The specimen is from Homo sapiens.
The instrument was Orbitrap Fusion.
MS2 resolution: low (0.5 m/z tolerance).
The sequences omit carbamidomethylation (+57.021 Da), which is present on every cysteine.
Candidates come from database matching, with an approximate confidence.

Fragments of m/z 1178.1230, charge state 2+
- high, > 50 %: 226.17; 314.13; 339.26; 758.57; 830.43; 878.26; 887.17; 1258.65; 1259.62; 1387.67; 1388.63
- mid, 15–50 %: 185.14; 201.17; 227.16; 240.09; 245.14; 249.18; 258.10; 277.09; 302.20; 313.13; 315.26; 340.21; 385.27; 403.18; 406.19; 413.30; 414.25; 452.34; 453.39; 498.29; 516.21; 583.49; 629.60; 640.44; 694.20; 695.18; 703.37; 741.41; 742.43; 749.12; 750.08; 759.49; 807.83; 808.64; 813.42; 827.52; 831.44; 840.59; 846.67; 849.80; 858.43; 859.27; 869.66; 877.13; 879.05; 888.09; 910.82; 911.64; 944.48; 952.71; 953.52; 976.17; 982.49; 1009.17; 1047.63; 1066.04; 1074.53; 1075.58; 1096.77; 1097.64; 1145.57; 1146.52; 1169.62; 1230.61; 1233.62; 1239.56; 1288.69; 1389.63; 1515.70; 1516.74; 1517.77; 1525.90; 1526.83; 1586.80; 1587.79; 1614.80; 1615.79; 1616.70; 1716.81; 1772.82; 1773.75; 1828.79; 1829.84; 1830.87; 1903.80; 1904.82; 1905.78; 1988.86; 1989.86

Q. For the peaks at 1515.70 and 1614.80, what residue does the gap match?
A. Measured gap 99.10 versus residue mass 99.07: a match to valine (V).

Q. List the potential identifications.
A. YLEEER[+10.0083]PFAIEQVTGMLLAK[+8.0142] (near certain, 99%)

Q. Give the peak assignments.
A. y2 at 226.17, a2 at 249.18, b2 at 277.09, y3 at 339.26, b3 at 406.19, y4 at 452.34, y4+i at 453.39, y5 at 583.49, y6 at 640.44, y7 at 741.41, y7+i at 742.43, b12^2 at 758.57, b6-NH3 at 813.42, b6 at 830.43, b6+i at 831.44, y8 at 840.59, y15^2 at 846.67, b14^2 at 858.43, b15^2 at 887.17, b16^2 at 952.71, b17^2 at 1009.17, b8 at 1074.53, y19^2 at 1096.77, y10 at 1097.64, b9 at 1145.57, b9+i at 1146.52, p-H2O^2 at 1169.62, a10 at 1230.61, b10 at 1258.65, b10+i at 1259.62, b11 at 1387.67, b11+i at 1388.63, b12 at 1515.70, b12+i at 1516.74, y14 at 1525.90, y14+i at 1526.83, b13 at 1614.80, b15 at 1772.82, b15+i at 1773.75, b16 at 1903.80

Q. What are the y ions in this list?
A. y2, y3, y4, y5, y6, y7, y8, y10, y14, y15 and y19.

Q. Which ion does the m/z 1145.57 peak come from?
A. That's b9 at m/z 1145.57, in other words the first 9 residues (YLEEERPFA), charge 1+.

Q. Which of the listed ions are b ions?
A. b2, b3, b6, b8, b9, b10, b11, b12, b13, b14, b15, b16 and b17.

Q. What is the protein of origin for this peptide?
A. Heat shock 70 kDa protein 4L (HSPA4L, O95757), residues 105 to 124.